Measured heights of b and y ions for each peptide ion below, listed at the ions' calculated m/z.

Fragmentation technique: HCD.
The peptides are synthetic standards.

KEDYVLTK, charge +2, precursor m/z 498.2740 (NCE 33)
147.113 88 y1
248.160 93 y2
258.145 19 b2
361.245 47 y3
373.172 12 b3
425.221 2 b7^2+
460.313 14 y4
536.235 12 b4
623.376 26 y5
635.304 37 b5
738.403 56 y6
748.388 28 b6
849.435 21 b7
867.446 100 y7

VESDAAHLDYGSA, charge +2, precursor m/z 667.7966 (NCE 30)
177.087 59 y2
229.118 100 b2
234.108 13 y3
316.150 7 b3
397.172 8 y4
623.273 9 b12^2+
710.310 32 b7
762.342 13 y7
823.394 12 b8
833.379 7 y8
904.416 15 y9
938.421 33 b9
1019.443 11 y10
1101.485 18 b10
1106.475 81 y11
1158.506 26 b11
1235.517 17 y12

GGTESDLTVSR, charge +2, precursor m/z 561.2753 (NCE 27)
175.119 5 y1
216.098 15 b3
262.151 20 y2
345.140 6 b4
361.219 16 y3
432.173 3 b5
453.730 2 y8^2+
462.267 39 y4
504.254 7 y9^2+
547.199 4 b6
575.351 26 y5
660.284 3 b7
690.378 37 y6
761.331 2 b8
777.410 100 y7
906.453 27 y8
1007.500 1 y9